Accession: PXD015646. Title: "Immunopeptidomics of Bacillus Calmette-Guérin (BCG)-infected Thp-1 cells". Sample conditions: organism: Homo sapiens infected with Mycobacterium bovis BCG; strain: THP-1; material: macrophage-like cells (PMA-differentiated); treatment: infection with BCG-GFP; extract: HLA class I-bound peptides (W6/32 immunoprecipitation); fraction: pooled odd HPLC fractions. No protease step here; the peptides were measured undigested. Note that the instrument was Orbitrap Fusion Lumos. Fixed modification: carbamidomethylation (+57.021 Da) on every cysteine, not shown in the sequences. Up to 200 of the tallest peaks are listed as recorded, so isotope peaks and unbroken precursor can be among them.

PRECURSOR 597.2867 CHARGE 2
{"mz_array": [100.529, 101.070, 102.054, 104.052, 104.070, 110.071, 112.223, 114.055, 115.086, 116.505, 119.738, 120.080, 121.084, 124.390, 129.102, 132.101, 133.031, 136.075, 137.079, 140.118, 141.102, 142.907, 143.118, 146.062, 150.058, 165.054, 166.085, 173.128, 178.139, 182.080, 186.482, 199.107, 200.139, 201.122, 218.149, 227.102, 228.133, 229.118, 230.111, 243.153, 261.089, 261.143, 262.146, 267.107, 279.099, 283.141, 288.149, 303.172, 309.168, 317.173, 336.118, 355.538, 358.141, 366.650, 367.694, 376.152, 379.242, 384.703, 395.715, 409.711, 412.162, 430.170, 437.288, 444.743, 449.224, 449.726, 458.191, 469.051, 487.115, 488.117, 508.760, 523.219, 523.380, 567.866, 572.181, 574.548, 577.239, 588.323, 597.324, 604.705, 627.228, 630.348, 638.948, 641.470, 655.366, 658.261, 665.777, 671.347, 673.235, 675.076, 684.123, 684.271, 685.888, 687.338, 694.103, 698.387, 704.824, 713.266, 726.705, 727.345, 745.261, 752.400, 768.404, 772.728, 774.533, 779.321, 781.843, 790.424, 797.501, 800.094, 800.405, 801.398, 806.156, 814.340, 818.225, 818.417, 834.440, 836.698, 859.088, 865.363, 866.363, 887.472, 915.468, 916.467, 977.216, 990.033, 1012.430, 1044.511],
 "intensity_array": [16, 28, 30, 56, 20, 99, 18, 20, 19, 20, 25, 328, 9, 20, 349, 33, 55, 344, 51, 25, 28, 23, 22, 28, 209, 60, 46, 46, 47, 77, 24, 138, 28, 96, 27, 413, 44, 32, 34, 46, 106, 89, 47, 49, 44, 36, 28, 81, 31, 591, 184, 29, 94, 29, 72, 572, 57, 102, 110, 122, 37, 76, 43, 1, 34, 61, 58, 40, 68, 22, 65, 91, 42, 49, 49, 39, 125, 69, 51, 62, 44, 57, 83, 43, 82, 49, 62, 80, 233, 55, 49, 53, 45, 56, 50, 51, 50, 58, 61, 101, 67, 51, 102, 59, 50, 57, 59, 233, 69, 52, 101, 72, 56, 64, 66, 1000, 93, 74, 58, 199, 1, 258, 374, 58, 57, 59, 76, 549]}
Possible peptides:
- KLHEYFPEM, probability 0.99
Modified residues: none; Formula: C56H80N12O15S; Backbone bonds with an ion: 5 of 8; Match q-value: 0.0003; Residues whose order the peaks leave open: K1-H3, E4-Y5
Assignments: 150.058: y1 +M, 279.099: y2 +E, 376.152: y3 +P, 523.219: y4 +F, 379.242: b3 +KLH, 671.347: b5 +EY, 818.417: b6 +F, 409.711: b6²⁺, 915.468: b7 +P, 1044.511: b8 +E, 261.089: y2-H2O, 358.141: y3-H2O, 800.405: b6-H2O, 449.726: b7-NH3²⁺, 790.424: a6, 887.472: a7, 412.162: int HEY-H2O, 430.170: int HEY, 577.239: int HEYF, 102.054: imm. E, 104.052: imm. M, 110.071: imm. H, 120.080: imm. F, 136.075: imm. Y, 121.084: imm. F 13C, 137.079: imm. Y 13C, 916.467: b7 13C